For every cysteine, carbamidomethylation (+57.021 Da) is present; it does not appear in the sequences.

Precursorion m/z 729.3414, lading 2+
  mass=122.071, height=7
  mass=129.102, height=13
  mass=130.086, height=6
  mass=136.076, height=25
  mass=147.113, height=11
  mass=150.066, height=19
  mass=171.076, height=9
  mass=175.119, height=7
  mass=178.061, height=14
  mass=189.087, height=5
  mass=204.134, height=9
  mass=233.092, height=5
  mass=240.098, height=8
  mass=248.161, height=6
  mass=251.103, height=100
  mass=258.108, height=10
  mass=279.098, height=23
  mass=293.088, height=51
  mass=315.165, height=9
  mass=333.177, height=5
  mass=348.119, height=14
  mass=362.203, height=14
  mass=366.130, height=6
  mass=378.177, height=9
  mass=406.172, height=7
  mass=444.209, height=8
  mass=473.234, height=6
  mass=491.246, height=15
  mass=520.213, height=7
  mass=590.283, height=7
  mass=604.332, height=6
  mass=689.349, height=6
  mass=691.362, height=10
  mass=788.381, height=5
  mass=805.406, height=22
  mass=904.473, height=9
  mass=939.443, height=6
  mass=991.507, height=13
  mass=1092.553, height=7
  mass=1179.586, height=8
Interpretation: DYSTSVNSIENTK - 99%
Modifications: none
Elemental formula: C60H96N16O26
Precursor mass error: +0.1 ppm
Explained intensity: 66%
Cleavages seen: 11 of 12
Labelled peaks:
251.10  a2+
136.08  imm Y
279.10  b2+
805.41  y7+
491.25  y4+
348.12  b3-H2O+
362.20  y3+
129.10  y1-H2O+
991.51  y9+
147.11  y1+
691.36  y6+
904.47  y8+
315.17  int(NSI)
171.08  int(ST-H2O)
1179.59  y11+
444.21  int(NSIE)
1092.55  y10+
248.16  y2+
130.09  y1-NH3+
366.13  b3+
473.23  y4-H2O+
604.33  y5+
788.38  y7-NH3+
189.09  int(ST)

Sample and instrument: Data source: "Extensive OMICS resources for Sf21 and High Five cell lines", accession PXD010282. Species listed for the study: Spodoptera frugiperda and Trichoplusia ni. Sample details: strain: Sf21; material: cells; extract: tryptic peptides, high pH reversed-phase prefractionated; method: MaxQuant Andromeda peak list, HCD FTMS. Protein digestion was performed with trypsin. Fragments with a clear isotope pattern were recalculated as singly charged ions.